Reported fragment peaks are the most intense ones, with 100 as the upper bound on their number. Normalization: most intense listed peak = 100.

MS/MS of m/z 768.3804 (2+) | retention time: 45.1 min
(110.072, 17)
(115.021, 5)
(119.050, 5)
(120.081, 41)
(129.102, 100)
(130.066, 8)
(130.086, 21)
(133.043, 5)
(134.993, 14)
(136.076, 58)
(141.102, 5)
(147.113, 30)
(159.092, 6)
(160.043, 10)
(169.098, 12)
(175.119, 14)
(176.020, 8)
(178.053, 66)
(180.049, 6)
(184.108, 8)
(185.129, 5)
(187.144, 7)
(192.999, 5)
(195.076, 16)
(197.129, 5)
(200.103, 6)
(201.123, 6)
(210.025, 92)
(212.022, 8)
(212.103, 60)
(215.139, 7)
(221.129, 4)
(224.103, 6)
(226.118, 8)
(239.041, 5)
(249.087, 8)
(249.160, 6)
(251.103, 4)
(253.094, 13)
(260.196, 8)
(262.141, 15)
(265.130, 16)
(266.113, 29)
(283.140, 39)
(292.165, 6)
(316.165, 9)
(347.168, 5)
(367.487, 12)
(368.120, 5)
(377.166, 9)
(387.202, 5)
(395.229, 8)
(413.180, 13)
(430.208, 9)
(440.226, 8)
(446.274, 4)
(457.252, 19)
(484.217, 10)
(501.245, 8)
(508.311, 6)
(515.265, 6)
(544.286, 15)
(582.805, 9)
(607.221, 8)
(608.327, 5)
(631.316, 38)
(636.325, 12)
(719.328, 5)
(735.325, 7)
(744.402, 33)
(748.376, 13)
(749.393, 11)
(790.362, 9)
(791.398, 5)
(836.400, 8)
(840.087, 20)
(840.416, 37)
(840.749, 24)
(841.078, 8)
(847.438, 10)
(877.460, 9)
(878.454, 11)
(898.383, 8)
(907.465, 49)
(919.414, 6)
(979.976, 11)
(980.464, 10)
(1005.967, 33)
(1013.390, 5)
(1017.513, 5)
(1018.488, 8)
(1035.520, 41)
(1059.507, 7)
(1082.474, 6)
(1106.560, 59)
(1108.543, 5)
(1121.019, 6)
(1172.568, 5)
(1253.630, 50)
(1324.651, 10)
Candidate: NPAFAQYISSPNAR
How sure: almost certain
Mods: none
Chemical formula: C68H102N20O21
Monoisotopic mass: 1534.7528 Da
Precursor mass error: -4.3 ppm
Share of listed intensity explained: 44%
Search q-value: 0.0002
Stretches of unproven order: N1-P2, P11-A13
Peak annotations: 120.081 = immonium F, 136.076 = immonium Y, 141.102 = int. PA-28, 169.098 = int. PA, 175.119 = y1, 184.108 = a2, 195.076 = b2-17, 200.103 = int. AQ, 201.123 = int. IS, 212.103 = b2, 265.130 = b3-18, 266.113 = b3-17, 283.140 = b3, 316.165 = int. PAF, 387.202 = int. PAFA, 413.180 = b4-17, 430.208 = b4, 440.226 = y4-17, 457.252 = y4, 484.217 = b5-17, 501.245 = b5, 515.265 = int. PAFAQ, 544.286 = y5, 631.316 = y6, 744.402 = y7, 907.465 = y8, 1017.513 = y9-18, 1018.488 = y9-17, 1035.520 = y9, 1106.560 = y10, 1253.630 = y11

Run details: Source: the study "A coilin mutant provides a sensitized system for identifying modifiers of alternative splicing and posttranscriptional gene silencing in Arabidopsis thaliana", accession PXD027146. Taxon: Arabidopsis thaliana. Sample conditions: strain: Col-0; material: seedlings; time: 2 weeks old. The digestion used trypsin. MS2 spectra: HCD, acquired on Q Exactive.